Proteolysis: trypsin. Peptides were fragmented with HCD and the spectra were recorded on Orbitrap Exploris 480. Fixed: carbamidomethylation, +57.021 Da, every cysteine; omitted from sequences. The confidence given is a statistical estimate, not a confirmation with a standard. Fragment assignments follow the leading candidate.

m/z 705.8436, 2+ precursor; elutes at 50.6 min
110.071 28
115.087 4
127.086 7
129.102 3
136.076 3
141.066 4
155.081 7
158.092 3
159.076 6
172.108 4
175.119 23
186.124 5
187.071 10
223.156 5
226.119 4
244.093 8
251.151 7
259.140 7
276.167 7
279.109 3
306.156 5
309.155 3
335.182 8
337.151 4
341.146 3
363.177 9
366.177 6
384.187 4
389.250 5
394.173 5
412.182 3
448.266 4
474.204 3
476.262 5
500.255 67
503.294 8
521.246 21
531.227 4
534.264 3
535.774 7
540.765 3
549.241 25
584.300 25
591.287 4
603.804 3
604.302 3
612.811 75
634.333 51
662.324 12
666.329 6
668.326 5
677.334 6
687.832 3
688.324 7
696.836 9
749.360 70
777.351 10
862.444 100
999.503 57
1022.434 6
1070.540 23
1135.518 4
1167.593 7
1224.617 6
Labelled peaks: 110.071: imm(H), 127.086: int GP-CO, 155.081: int GP, 158.092: y1-NH3, 159.076: a2, 175.119: y1, 187.071: b2, 223.156: int HL-CO, 226.119: int GPA, 244.093: b3, 251.151: int HL, 259.140: y2-NH3, 276.167: y2, 306.156: int PAH, 341.146: b4, 363.177: int GPAH, 366.177: y6-H2O++, 384.187: a5, 389.250: y3, 394.173: b5-H2O, 412.182: b5, 474.204: int LDMN, 500.255: y8++, 503.294: y4, 521.246: a6, 531.227: b6-H2O, 534.264: int PAHLD, 535.774: y9++, 549.241: b6, 584.300: y10++, 603.804: y11-H2O++, 604.302: y11-NH3++, 612.811: y11++, 634.333: y5, 662.324: b7, 668.326: y12-H2O++, 677.334: y12++, 696.836: precursor-H2O++, 749.360: y6, 777.351: b8, 862.444: y7, 999.503: y8, 1022.434: b10, 1070.540: y9, 1135.518: b11, 1167.593: y10, 1224.617: y11
Possible identities:
  GEGPAHLDMNITR, almost certain, 99%
PTMs: none
Precursor mass error: +0.4 ppm
Intensity explained: 91%
Backbone bonds with an ion: 12 of 12
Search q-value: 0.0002
Precursor neutral mass: 1409.673 Da
Specificity: one end was not made by the enzyme